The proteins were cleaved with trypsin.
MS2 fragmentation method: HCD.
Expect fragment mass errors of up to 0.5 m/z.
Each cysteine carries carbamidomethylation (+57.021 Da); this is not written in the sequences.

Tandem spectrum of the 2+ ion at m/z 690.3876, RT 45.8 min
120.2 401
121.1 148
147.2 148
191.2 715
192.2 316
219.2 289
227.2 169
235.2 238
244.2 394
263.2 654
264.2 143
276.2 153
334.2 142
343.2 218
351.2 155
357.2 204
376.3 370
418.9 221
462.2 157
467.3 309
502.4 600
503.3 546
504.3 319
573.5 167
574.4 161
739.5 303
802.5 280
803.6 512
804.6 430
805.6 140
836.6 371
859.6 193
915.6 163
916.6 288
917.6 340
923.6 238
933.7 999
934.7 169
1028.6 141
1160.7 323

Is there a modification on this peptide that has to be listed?
No reportable modification.

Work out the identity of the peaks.
147.2 y1 +K | 739.5 y7 | 836.6 y8 +P | 418.9 y8++ | 933.7 y9 +P | 467.3 y9++ | 263.2 b2 +VY | 376.3 b3 +L | 915.6 y9-H2O | 916.6 y9-NH3 | 235.2 a2 | 934.7 y9 13C

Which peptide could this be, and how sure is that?
VYLAPPPPAQAQK
Probability: 0.99

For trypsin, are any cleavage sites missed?
It has none.

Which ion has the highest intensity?
Assignment for m/z 933.7: y9, i.e. the last 9 residues (PPPPAQAQK), charge 1+.

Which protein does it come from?
Protein kinase domain-containing protein (DR_2546, Q9RRE6), residues 42 to 54.

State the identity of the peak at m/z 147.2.
m/z 147.2 is labelled y1, which refers to the last residue (K), charge 1+.